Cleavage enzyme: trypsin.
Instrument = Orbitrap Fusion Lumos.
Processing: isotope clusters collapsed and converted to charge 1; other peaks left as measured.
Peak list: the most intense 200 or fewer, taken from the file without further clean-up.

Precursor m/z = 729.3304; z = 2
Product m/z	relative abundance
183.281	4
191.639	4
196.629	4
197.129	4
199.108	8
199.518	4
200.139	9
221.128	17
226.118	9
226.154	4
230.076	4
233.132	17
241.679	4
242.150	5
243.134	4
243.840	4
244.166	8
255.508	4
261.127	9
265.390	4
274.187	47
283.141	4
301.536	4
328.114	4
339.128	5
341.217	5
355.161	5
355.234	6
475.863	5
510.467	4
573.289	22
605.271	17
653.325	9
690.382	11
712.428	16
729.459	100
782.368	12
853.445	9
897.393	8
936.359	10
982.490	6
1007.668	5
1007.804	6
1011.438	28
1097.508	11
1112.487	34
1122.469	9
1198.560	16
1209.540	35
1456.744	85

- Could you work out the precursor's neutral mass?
  The calculation (m/z − 1.00728) × 2 returns 1456.646 Da.

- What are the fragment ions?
  274.187 y2 +VR | 653.325 y5 +TYD | 782.368 y6 +E | 897.393 y7 +D | 1011.438 y8 +N | 1112.487 y9 +T | 1209.540 y10 +P | 605.271 y10^2+ | 221.128 a2

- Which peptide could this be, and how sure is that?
  FTPTNDETYDVR 0.99

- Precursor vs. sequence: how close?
  Error in ppm: -0.5 (calculated m/z 729.3308).

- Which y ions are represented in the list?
  y2, y5, y6, y7, y8, y9 and y10.

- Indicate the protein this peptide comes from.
  Acetyl-CoA carboxylase (ACC1, Q00955), residues 1833 to 1844.